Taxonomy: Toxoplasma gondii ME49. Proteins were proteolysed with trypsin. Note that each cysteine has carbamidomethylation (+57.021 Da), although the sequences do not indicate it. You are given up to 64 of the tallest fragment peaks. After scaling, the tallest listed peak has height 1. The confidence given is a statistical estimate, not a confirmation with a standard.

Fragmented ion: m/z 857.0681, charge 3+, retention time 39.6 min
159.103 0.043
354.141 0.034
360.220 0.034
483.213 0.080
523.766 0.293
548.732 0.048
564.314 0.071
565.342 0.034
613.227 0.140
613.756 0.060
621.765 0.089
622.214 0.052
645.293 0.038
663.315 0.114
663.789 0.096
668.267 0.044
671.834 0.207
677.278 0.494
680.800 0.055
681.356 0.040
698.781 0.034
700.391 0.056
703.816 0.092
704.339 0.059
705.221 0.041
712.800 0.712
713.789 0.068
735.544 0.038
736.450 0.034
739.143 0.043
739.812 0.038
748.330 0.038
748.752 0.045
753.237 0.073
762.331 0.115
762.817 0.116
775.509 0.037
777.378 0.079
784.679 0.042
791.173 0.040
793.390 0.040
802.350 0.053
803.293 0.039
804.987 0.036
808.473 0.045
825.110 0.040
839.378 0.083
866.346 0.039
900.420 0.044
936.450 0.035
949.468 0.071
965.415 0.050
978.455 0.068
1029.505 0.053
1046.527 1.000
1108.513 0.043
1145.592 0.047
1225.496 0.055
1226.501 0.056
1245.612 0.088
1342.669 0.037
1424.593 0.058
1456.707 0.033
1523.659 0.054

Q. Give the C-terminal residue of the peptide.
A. Lysine, K.

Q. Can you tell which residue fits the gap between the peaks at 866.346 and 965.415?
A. The peaks are 99.069 apart, matching valine (V) with residue mass 99.068.

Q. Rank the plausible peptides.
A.
#1 SVEM(ox)HHEVMEQAVPGDNVGFNVK [near certain]

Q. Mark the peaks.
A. 483.213 -> b_8 2+, 523.766 -> y_10 2+, 548.732 -> b_9 2+, 564.314 -> y_5, 677.278 -> b_11 2+, 712.800 -> b_12 2+, 762.331 -> b_13 2+, 802.350 -> b_14-NH3 2+, 839.378 -> b_15 2+, 866.346 -> b_7, 949.468 -> y_9, 965.415 -> b_8, 1029.505 -> y_10-NH3, 1046.527 -> y_10, 1145.592 -> y_11, 1225.496 -> b_10, 1226.501 -> b_10 iso1, 1424.593 -> b_12, 1456.707 -> y_14-NH3, 1523.659 -> b_13

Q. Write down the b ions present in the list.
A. b7, b8, b9, b10, b11, b12, b13 and b15.